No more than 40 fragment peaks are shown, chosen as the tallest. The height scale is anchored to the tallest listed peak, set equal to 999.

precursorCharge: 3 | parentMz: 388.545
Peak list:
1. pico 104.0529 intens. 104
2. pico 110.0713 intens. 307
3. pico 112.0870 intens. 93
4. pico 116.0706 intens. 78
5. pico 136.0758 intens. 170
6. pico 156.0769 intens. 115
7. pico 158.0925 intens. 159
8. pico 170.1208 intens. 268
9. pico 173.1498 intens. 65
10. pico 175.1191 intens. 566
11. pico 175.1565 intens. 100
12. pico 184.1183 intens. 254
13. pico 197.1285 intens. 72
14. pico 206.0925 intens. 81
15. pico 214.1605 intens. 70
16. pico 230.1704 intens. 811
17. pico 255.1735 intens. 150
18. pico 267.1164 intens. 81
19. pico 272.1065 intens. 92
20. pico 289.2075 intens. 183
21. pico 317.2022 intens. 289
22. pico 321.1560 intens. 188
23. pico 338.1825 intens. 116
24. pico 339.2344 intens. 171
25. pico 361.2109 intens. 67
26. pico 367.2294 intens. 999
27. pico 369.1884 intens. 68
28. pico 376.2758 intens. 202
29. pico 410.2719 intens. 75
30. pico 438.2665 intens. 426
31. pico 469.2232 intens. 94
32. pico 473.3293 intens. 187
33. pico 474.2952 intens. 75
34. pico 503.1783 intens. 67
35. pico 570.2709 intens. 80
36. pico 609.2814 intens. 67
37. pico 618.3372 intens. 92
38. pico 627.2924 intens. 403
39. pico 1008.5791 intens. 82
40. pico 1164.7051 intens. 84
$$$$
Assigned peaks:
175.1191 y1+
338.1825 y2+
469.2232 y3+
570.2709 y4+
627.2924 y5+
367.2294 b1+
184.1183 b1++
438.2665 b2+
158.0925 y1-NH3+
321.1560 y2-NH3+
609.2814 y5-H2O+
339.2344 a1+
410.2719 a2+
104.0529 immonium M
110.0713 immonium H
112.0870 immonium R-NH3
136.0758 immonium Y
230.1704 tag ion
Hits:
* (tmt)-HAVGTMYR: 0.99
Mods: a TMT 6/10/11-plex tag on the N-terminus
Formula: C48[13C]4H83N14[15N]O13S
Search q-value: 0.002
Protein: Mitochondrial thiamine pyrophosphate carrier (SLC25A19, Q9HC21)
Order not shown by the fragments: none

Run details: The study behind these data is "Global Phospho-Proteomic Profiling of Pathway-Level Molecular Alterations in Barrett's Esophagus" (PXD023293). The sample was sourced from Homo sapiens. The sample: material: esophageal biopsy; multiplexed: Barrett's esophagus, paired adjacent normal and non-Barrett's control biopsies. Peptides were generated by digestion with trypsin. The mass spectrometer used for acquisition was Q Exactive HF-X. Note that fragments of known charge are reported as if singly charged.